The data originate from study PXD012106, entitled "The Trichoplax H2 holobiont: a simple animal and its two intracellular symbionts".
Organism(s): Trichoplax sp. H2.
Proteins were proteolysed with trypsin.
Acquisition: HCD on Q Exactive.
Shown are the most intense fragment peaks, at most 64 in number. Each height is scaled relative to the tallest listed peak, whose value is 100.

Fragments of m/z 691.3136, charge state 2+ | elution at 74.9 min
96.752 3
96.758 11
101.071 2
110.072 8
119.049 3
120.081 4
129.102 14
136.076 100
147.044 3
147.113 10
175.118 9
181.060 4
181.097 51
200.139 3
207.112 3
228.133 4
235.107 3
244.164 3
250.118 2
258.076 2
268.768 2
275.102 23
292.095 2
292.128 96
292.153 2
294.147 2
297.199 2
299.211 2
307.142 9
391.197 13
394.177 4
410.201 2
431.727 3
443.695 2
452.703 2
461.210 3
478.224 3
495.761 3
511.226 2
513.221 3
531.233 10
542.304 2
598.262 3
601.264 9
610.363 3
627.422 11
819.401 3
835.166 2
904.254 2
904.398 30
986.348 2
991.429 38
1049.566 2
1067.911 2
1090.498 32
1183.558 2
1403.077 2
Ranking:
1. YQVSPFEHSC[Carbamidomethyl]K: 0.99
Modified residues: carbamidomethylation on C10 | Formula: C61H88N16O19S | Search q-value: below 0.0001 | Protein: Multifunctional fusion protein (TRIADDRAFT_26837, B3S075) | Protein positions: 50-60 | Neutral mass: 1380.613 Da | Order not fixed by the main ion series: Y1-Q2, P5-E7
Fragment assignments:
96.752 3 none
96.758 11 none
101.071 2 imm. Q
110.072 8 imm. H
119.049 3 none
120.081 4 imm. F
129.102 14 y1-H2O
136.076 100 imm. Y
147.044 3 none
147.113 10 y1
175.118 9 none
181.060 4 none
181.097 51 none
200.139 3 int QV-CO
207.112 3 none
228.133 4 int QV
235.107 3 none
244.164 3 none
250.118 2 none
258.076 2 none
268.768 2 none
275.102 23 b2-NH3
292.095 2 none
292.128 96 b2
292.153 2 none
294.147 2 none
297.199 2 none
299.211 2 none
307.142 9 y2
391.197 13 b3
394.177 4 y3
410.201 2 none
431.727 3 none
443.695 2 y7-H2O^2
452.703 2 y7^2
461.210 3 none
478.224 3 b4
495.761 3 none
511.226 2 int PFEH
513.221 3 y4-H2O
531.233 10 y4
542.304 2 none
598.262 3 int PFEHS
601.264 9 y10-NH3^2
610.363 3 none
627.422 11 none
819.401 3 none
835.166 2 none
904.254 2 none
904.398 30 y7
986.348 2 none
991.429 38 y8
1049.566 2 none
1067.911 2 none
1090.498 32 y9
1183.558 2 none
1403.077 2 none